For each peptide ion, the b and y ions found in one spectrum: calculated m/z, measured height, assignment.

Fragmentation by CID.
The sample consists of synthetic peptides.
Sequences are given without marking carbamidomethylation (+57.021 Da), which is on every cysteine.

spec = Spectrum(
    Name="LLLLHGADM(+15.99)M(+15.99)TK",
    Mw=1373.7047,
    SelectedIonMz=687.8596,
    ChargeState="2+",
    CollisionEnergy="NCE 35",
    masses=[227.175, 248.160, 324.216, 340.259, 364.651, 393.162, 395.196, 417.248, 453.344, 461.691, 490.765, 542.231, 574.776, 590.402, 614.807, 631.318, 647.424, 657.258, 718.461, 728.295, 785.317, 833.488, 922.376, 980.523, 1035.460, 1127.559, 1148.544, 1228.606, 1261.628],
    heights=[233, 20, 2, 331, 55, 5, 28, 3, 87, 404, 5, 533, 466, 532, 49, 104, 243, 251, 82, 118, 999, 529, 914, 34, 170, 31, 60, 43, 2],
    ann=["b2", "y2", "b6++", "b3", "y6++", "y7++", "y3", "b8++", "b4", "y8++", "b9++", "y4", "y10++", "b5", "b11++", "y11++", "b6", "y5", "b7", "y6", "y7", "b8", "y8", "b9", "y9", "b10", "y10", "b11", "y11"]
)

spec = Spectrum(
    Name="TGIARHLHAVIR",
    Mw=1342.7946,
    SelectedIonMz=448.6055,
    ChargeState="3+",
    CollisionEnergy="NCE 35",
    masses=[159.076, 175.119, 194.139, 250.153, 272.160, 288.203, 298.187, 318.682, 343.198, 354.729, 375.224, 387.271, 423.259, 443.754, 458.309, 479.272, 499.299, 501.309, 528.807, 536.828, 585.349, 593.370, 595.367, 621.881, 636.358, 708.452, 749.442, 845.510, 886.501, 957.538, 1056.606, 1072.649],
    heights=[34, 109, 7, 6, 67, 53, 908, 69, 28, 165, 222, 363, 122, 15, 999, 300, 84, 166, 222, 721, 130, 551, 603, 595, 345, 42, 477, 23, 3, 2, 1, 1],
    ann=["b2", "y1", "y3++", "b5++", "b3", "y2", "y5++", "b6++", "b4", "y6++", "b7++", "y3", "y7++", "b8++", "y4", "b9++", "b5", "y8++", "b10++", "y9++", "b11++", "y10++", "y5", "y11++", "b6", "y6", "b7", "y7", "b8", "b9", "b10", "y9"]
)

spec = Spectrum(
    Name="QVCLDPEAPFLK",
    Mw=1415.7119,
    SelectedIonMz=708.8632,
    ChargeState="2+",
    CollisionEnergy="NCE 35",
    masses=[228.134, 260.197, 352.703, 388.165, 401.229, 407.265, 458.742, 501.249, 504.318, 515.284, 575.355, 595.300, 616.276, 644.834, 801.451, 842.371, 913.408, 916.477, 1010.461, 1029.562, 1157.530, 1189.592, 1270.614, 1288.661],
    heights=[24, 11, 1, 42, 17, 7, 2, 47, 296, 5, 110, 172, 143, 24, 999, 20, 85, 374, 2, 124, 6, 218, 28, 5],
    ann=["b2", "y2", "y6++", "b3", "y7++", "y3", "y8++", "b4", "y4", "y9++", "y5", "y10++", "b5", "y11++", "y7", "b7", "b8", "y8", "b9", "y9", "b10", "y10", "b11", "y11"]
)

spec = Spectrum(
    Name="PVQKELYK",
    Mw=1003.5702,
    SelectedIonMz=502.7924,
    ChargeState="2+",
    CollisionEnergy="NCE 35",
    masses=[147.113, 197.128, 227.145, 276.655, 310.176, 325.187, 348.208, 404.732, 423.260, 429.740, 453.282, 454.266, 552.303, 582.325, 680.398, 695.409, 808.456, 858.472, 907.525],
    heights=[31, 211, 3, 4, 129, 165, 6, 45, 171, 39, 82, 239, 163, 87, 377, 164, 999, 365, 153],
    ann=["y1", "b2", "b4++", "y4++", "y2", "b3", "b6++", "y6++", "y3", "b7++", "b4", "y7++", "y4", "b5", "y5", "b6", "y6", "b7", "y7"]
)

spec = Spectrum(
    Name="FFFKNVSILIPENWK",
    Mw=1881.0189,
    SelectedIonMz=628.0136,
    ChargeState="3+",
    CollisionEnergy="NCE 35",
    masses=[224.121, 295.144, 333.192, 337.169, 392.213, 393.711, 435.729, 442.213, 447.235, 450.253, 492.271, 506.795, 548.813, 550.311, 570.307, 576.278, 605.355, 653.882, 656.867, 673.330, 684.350, 718.403, 775.424, 783.419, 786.414, 794.448, 867.983, 868.464, 870.451, 899.499, 983.535, 1012.583, 1096.619, 1099.615, 1209.703],
    heights=[1, 7, 3, 77, 2, 30, 8, 14, 11, 20, 54, 3, 553, 71, 74, 20, 817, 10, 19, 999, 3, 17, 12, 30, 163, 24, 6, 23, 17, 51, 77, 13, 105, 6, 32],
    ann=["y3++", "b2", "y2", "y5++", "b6++", "y6++", "b7++", "b3", "y3", "y7++", "b8++", "y8++", "b9++", "y9++", "b4", "y4", "b10++", "b11++", "y11++", "y5", "b5", "b12++", "b13++", "b6", "y6", "y13++", "y14++", "b14++", "b7", "y7", "b8", "y8", "b9", "y9", "b10"]
)

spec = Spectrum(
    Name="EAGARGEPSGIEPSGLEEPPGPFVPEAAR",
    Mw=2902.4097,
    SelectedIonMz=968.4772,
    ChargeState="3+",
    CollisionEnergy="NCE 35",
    masses=[272.148, 317.193, 329.146, 336.159, 384.685, 395.216, 428.201, 446.236, 456.712, 472.253, 485.247, 513.254, 520.780, 542.268, 543.289, 569.306, 626.302, 642.357, 671.311, 698.329, 698.349, 754.871, 754.891, 768.363, 783.402, 789.425, 819.392, 855.396, 875.444, 883.913, 886.478, 912.417, 932.440, 939.965, 943.500, 996.507, 1009.477, 1025.501, 1040.552, 1058.003, 1068.534, 1117.060, 1131.537, 1137.605, 1154.544, 1181.072, 1181.582, 1210.092, 1229.598, 1251.596, 1266.648, 1288.143, 1294.119, 1323.661, 1338.628, 1387.691, 1395.650, 1395.690, 1508.734, 1508.774, 1565.796, 1637.777, 1749.881, 1766.819],
    heights=[6, 32, 8, 15, 7, 18, 13, 20, 27, 39, 45, 32, 102, 41, 405, 999, 21, 90, 101, 66, 66, 122, 122, 48, 57, 65, 181, 228, 580, 569, 240, 183, 306, 182, 168, 18, 111, 194, 240, 62, 12, 142, 156, 898, 409, 277, 222, 124, 63, 36, 144, 82, 25, 32, 91, 31, 98, 98, 39, 39, 15, 22, 18, 255],
    ann=["y5++", "y3", "b4", "b7++", "b8++", "y7++", "b9++", "y4", "b10++", "y9++", "b5", "b11++", "y10++", "b6", "y5", "y11++", "b13++", "y6", "b7", "b15++", "y13++", "b16++", "y14++", "b8", "y15++", "y7", "b17++", "b9", "y17++", "b18++", "y8", "b10", "b19++", "y18++", "y9", "y19++", "b21++", "b11", "y10", "b22++", "y21++", "y22++", "b23++", "y11", "b12", "b24++", "y23++", "y24++", "b25++", "b13", "y12", "y25++", "b26++", "y26++", "b14", "y28++", "b15", "y13", "b16", "y14", "y15", "b17", "y17", "b18"]
)

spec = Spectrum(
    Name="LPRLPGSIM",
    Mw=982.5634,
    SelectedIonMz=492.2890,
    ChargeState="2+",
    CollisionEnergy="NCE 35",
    masses=[150.058, 211.144, 263.142, 289.195, 317.705, 350.174, 361.221, 367.245, 387.221, 407.196, 417.763, 435.747, 480.329, 504.249, 577.382, 617.333, 634.404, 721.436, 773.434, 834.520, 870.487],
    heights=[106, 11, 104, 2, 8, 6, 190, 31, 10, 8, 999, 191, 213, 151, 14, 23, 44, 423, 40, 523, 36],
    ann=["y1", "b2", "y2", "b5++", "b6++", "y3", "b7++", "b3", "y7++", "y4", "b8++", "y8++", "b4", "y5", "b5", "y6", "b6", "b7", "y7", "b8", "y8"]
)

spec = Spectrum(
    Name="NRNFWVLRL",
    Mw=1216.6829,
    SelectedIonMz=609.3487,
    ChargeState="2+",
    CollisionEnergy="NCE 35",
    masses=[271.151, 288.203, 343.721, 385.194, 401.287, 409.209, 474.277, 500.355, 532.263, 543.801, 552.327, 686.435, 718.342, 817.410, 833.503, 930.494, 947.546, 1086.596, 1103.647],
    heights=[275, 60, 9, 23, 163, 39, 8, 217, 77, 999, 97, 174, 126, 364, 146, 278, 317, 28, 9],
    ann=["b2", "y2", "y5++", "b3", "y3", "b6++", "y7++", "y4", "b4", "b8++", "y8++", "y5", "b5", "b6", "y6", "b7", "y7", "b8", "y8"]
)

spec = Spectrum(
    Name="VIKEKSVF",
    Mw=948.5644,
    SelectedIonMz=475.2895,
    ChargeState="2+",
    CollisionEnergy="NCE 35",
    masses=[166.086, 213.160, 265.155, 299.700, 305.166, 341.255, 343.216, 352.187, 369.213, 392.750, 425.755, 470.297, 480.282, 598.392, 609.324, 685.424, 737.419, 784.493, 850.503],
    heights=[109, 186, 28, 2, 1, 23, 16, 12, 765, 219, 304, 17, 42, 70, 263, 89, 999, 172, 45],
    ann=["y1", "b2", "y2", "b5++", "y5++", "b3", "b6++", "y3", "y6++", "b7++", "y7++", "b4", "y4", "b5", "y5", "b6", "y6", "b7", "y7"]
)

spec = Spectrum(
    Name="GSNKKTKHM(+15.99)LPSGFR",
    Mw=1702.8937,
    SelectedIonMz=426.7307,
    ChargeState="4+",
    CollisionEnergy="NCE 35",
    masses=[145.061, 161.597, 175.119, 190.108, 258.150, 259.104, 282.150, 308.674, 322.187, 338.692, 343.515, 363.527, 372.722, 379.209, 381.210, 387.199, 397.210, 412.210, 413.561, 439.908, 441.251, 442.571, 461.578, 466.241, 480.740, 482.606, 510.601, 514.769, 515.294, 520.621, 563.294, 571.311, 595.311, 616.341, 619.837, 659.358, 663.353, 676.378, 723.406, 744.436, 780.427, 823.413, 823.943, 1028.531],
    heights=[4, 1, 4, 1, 4, 1, 417, 2, 22, 10, 27, 9, 24, 65, 999, 4, 15, 15, 147, 4, 16, 65, 9, 112, 8, 11, 6, 63, 63, 20, 390, 296, 8, 3, 2, 1, 3, 4, 1, 1, 1, 1, 1, 1],
    ann=["b2", "y2++", "y1", "y3++", "b5++", "b3", "y5++", "b6++", "y2", "y6++", "b9+++", "y9+++", "b7++", "y3", "b10+++", "b4", "y10+++", "y7++", "b11+++", "y11+++", "b8++", "b12+++", "b13+++", "y4", "y8++", "y12+++", "b14+++", "b9++", "b5", "y13+++", "y5", "b10++", "y10++", "b6", "b11++", "y11++", "b12++", "y6", "y12++", "b7", "y13++", "y7", "y14++", "b9"]
)

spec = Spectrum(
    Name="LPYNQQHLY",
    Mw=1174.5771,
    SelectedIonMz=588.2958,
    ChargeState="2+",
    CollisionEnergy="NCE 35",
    masses=[182.081, 211.144, 295.165, 344.674, 374.207, 401.696, 432.224, 441.217, 483.227, 488.250, 497.759, 531.754, 560.283, 616.309, 688.341, 744.367, 802.384, 881.426, 965.448, 994.510, 1062.500],
    heights=[25, 34, 96, 3, 27, 1, 102, 852, 86, 48, 796, 999, 53, 23, 34, 75, 105, 296, 166, 16, 38],
    ann=["y1", "b2", "y2", "y5++", "b3", "y6++", "y3", "b7++", "y7++", "b4", "b8++", "y8++", "y4", "b5", "y5", "b6", "y6", "b7", "y7", "b8", "y8"]
)

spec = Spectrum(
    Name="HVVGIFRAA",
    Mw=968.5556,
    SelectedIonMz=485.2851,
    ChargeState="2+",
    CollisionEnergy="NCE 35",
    masses=[161.092, 197.116, 237.135, 289.176, 317.193, 327.192, 336.203, 367.221, 393.224, 405.243, 416.756, 440.761, 464.262, 506.309, 577.346, 634.367, 653.377, 733.436, 809.478, 832.504, 880.515],
    heights=[2, 2, 415, 1, 10, 1, 65, 3, 12, 48, 5, 75, 66, 32, 23, 242, 10, 999, 2, 94, 2],
    ann=["y2", "b4++", "b2", "y5++", "y3", "b6++", "b3", "y7++", "b4", "b7++", "y8++", "b8++", "y4", "b5", "y5", "y6", "b6", "y7", "b7", "y8", "b8"]
)